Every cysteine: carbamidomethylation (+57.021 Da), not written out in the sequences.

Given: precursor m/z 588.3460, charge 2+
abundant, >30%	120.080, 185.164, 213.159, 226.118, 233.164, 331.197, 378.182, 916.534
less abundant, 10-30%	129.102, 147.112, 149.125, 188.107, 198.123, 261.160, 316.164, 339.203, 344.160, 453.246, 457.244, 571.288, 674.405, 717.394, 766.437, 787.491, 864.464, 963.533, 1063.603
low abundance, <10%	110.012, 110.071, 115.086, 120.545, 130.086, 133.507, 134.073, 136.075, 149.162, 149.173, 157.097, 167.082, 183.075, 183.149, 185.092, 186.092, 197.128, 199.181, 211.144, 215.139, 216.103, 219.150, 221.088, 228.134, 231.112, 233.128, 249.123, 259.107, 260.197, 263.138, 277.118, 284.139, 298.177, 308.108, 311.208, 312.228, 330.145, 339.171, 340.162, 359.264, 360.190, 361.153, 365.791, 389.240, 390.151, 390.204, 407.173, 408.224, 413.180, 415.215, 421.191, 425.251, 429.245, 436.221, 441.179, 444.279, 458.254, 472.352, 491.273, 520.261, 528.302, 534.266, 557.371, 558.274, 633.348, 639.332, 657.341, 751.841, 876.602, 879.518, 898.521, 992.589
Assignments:
147.112  y(1) +K
331.197  y(3) +PS
444.279  y(4) +L
557.371  y(5) +L
717.394  y(6) +C
864.464  y(7) +F
963.533  y(8) +V
213.159  b(2) +VL
312.228  b(3) +V
129.102  y(1)-H2O
130.086  y(1)-NH3
185.164  a(2)
298.177  LPS internal
407.173  VFC internal
421.191  FCL internal
520.261  LVFC internal
120.080  imm(F)
Peptide call: VLVFCLLPSK
Confidence: 0.99
Formula: C56H94N12O13S; Precursor mass error: -0.8 ppm; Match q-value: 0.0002; Taxon: Homo sapiens; Order not shown by the fragments: V1-L2, P8-S9
Further peaks fit a co-eluting peptide: LFEISDIVIK [z=2] - y(2) 260.197, b(2) 261.160, y(3) 359.264, b(3) 390.204, y(4) 472.352, y(6) 674.405, y(7) 787.491, y(8) 916.534, y(9) 1063.603

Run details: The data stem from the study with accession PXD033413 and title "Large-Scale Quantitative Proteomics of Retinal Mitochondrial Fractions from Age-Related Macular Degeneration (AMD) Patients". Species: Homo sapiens. Sample conditions: material: retinal pigment epithelium, organelle-enriched fraction; clinical group: early AMD (Minnesota Grading System stage 2). Digestion of the proteins employed trypsin. MS used: Orbitrap Fusion Lumos.